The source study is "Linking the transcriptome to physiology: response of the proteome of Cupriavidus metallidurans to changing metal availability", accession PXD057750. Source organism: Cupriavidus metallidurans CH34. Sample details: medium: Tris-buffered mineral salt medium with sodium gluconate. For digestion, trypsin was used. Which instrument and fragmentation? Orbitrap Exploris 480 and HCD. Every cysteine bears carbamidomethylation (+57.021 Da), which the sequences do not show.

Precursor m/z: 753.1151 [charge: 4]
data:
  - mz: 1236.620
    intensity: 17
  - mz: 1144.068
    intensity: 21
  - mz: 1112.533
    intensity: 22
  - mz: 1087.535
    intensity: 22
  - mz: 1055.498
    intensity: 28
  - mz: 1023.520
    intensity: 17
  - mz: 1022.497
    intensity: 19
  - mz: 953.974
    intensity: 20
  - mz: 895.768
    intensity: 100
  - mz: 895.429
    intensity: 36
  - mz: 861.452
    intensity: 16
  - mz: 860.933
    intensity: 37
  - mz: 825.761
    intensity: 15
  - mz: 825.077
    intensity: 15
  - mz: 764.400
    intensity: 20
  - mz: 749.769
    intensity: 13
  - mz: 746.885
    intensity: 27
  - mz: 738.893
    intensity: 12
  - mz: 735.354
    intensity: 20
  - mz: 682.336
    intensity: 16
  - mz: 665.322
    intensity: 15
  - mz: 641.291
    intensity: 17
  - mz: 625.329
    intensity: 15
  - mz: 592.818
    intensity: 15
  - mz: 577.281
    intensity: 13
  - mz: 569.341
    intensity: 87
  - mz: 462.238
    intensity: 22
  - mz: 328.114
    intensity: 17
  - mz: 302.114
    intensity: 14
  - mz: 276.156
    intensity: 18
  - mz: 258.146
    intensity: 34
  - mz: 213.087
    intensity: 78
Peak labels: 276.156 = y2 +EK, 462.238 = y3 +W, 746.885 = y11^2+, 860.933 = y13^2+ +LD, 953.974 = y14^2+ +W, 1236.620 = y18^2+, 895.429 = y20^3+ +PD, 1022.497 = b16^2+, 258.146 = y2-H2O, 1087.535 = b17-NH3^2+, 328.114 = int DPD, 641.291 = int PDWLE, 895.768 = y20^3+ isotope
Best match: LPDPDWLEHWLDEQIRFDEIWEK (90%)
Precursor error: -1.1 ppm
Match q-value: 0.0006
Protein match: Ferritin-like domain-containing protein (Rmet_0077, Q1LSB3)
Location: 219-241
Residues the ladder does not order: L1-D3, P4-D5, W6-H9, L11-D12, E13-R16, F17-I20, E22-K23